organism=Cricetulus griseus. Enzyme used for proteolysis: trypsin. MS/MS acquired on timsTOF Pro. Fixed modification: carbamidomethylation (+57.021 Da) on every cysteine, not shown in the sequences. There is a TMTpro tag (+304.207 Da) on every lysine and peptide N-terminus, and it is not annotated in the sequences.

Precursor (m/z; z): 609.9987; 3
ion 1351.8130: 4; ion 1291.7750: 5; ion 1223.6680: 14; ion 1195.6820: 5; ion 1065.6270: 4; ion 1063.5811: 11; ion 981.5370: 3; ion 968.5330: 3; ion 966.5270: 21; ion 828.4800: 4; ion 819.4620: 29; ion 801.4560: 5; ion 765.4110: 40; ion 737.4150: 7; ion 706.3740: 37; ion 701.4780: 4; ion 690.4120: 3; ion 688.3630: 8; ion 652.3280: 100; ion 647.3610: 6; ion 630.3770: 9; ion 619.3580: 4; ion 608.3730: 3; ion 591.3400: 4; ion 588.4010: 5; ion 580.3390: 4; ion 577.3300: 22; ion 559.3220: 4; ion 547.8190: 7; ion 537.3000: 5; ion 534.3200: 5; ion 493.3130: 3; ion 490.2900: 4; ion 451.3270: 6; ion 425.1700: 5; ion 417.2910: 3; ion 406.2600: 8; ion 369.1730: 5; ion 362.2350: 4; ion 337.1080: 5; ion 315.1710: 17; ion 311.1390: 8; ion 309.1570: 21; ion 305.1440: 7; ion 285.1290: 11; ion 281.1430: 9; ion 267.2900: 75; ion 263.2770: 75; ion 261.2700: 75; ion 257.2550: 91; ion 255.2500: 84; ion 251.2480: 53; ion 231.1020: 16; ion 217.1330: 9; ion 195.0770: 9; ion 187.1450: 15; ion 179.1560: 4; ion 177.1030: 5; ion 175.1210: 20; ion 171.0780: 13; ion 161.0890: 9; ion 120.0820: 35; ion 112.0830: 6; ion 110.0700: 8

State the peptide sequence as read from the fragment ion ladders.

The 3+ precursor ion, m/z 609.9987, has neutral mass 1826.974 Da.

From a start of water plus a proton (19.018), the y ions read from the C-terminal end:
y1 175.1210: +156.1032 = R
y? 577.3300: +402.2090 = a gap, left open
y? 706.3740: +129.0440 = E
y? 819.4620: +113.0880 = L/I
y? 966.5270: +147.0650 = F
y? 1063.5811: +97.0541 = P
Subtracting the last y ion from MH+: 764.40 = a gap, left open

The b ladder begins at 1.007 (a proton) and is read from the N-terminus:
b1 406.2600: +405.2527 = T with the terminal +304.21
b2 537.3000: +131.0400 = M
b3 652.3280: +115.0280 = D
b4 765.4110: +113.0830 = L/I

These steps get as far as TMDLPFLE(402.2090 Da)R, leaving the gaps open. Each L may be isoleucine.

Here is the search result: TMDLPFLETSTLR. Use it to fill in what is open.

Gap 402.2090 -> TSTL (402.211)
Calculated mass 1826.977 Da; observed 1826.974 Da.

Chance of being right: 99%
Fragment annotation:
m/z 175.1210: y_1
m/z 577.3300: y_5
m/z 706.3740: y_6
m/z 819.4620: y_7
m/z 966.5270: y_8
m/z 1063.5811: y_9
m/z 406.2600: b_1
m/z 537.3000: b_2
m/z 652.3280: b_3
m/z 765.4110: b_4
m/z 559.3220: y_5-H2O
m/z 688.3630: y_6-H2O
m/z 801.4560: y_7-H2O
m/z 737.4150: a_4
m/z 120.0820: F immonium